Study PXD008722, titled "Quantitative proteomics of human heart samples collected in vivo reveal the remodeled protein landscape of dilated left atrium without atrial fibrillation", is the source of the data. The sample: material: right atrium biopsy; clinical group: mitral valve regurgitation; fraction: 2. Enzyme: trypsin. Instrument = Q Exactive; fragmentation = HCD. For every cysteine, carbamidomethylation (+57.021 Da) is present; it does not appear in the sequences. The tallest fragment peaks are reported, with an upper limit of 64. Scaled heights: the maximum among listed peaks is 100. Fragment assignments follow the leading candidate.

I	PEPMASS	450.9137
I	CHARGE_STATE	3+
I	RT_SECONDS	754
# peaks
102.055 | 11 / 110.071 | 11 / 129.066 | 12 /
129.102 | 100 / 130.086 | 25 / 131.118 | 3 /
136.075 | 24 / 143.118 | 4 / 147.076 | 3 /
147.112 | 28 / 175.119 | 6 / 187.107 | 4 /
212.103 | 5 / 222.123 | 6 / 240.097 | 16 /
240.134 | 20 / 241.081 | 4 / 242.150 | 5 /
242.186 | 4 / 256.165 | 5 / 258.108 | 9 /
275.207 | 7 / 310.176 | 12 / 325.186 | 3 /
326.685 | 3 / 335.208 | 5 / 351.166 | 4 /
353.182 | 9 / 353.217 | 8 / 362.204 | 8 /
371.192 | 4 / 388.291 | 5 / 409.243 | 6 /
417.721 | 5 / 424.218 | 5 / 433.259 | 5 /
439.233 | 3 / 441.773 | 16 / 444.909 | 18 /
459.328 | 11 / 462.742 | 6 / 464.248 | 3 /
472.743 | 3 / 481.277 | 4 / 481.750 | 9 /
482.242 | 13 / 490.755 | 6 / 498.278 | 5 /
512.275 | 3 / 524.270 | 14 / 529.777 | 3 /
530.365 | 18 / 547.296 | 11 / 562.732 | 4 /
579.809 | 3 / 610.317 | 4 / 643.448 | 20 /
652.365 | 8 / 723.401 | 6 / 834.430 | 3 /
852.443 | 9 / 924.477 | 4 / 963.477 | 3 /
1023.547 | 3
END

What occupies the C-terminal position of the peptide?
Lysine, K.

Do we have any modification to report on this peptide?
No modification to report.

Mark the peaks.
y(1) +K 147.112
y(2) +Y 310.176
y(3) +V 409.243
y(4) +D 524.270
y(5) +K 652.365
y(5)²⁺ 326.685
y(6) +A 723.401
y(6)²⁺ 362.204
y(7) +E 852.443
y(8)²⁺ +Q 490.755
y(9)²⁺ +I 547.296
y(1)-H2O 129.102
y(1)-NH3 130.086
y(2)-NH3²⁺ 147.076
y(7)-H2O 834.430
y(7)-H2O²⁺ 417.721
y(8)-NH3 963.477
y(8)-H2O²⁺ 481.750
y(8)-NH3²⁺ 482.242
b(2)-H2O 240.134
b(3)-H2O 353.217
b(4)-H2O 481.277
b(5)-H2O 610.317
b(8)-H2O 924.477
b(8)-H2O²⁺ 462.742
b(9)-H2O 1023.547
b(9)-H2O²⁺ 512.275
a(1) 102.055
precursor-H2O³⁺ 444.909
QE-H2O internal 240.097
IQ internal 242.150
KI internal 242.186
QE internal 258.108
IQE-H2O internal 353.182
IQE internal 371.192
immonium Y 136.075

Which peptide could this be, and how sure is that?
EKIQEAKDVYK [99%]